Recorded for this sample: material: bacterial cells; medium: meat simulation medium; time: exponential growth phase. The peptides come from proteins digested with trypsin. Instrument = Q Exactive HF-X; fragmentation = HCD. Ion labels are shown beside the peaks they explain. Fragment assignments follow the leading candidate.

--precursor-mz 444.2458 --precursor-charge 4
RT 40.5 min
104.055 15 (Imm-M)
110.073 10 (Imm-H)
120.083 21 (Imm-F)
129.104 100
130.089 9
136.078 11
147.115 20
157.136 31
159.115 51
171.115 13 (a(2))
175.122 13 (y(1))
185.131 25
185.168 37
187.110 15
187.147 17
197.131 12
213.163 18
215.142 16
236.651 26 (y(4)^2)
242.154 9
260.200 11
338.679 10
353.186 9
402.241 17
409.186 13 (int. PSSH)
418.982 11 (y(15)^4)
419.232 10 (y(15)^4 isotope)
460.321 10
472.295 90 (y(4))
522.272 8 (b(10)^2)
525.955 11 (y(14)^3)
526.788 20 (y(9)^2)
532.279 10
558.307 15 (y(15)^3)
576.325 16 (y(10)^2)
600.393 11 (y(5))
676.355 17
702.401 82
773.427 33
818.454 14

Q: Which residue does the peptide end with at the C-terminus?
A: Residue: arginine (R).

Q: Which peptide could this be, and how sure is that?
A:
1. TPSSHIVSFSMKPVTR [0.99]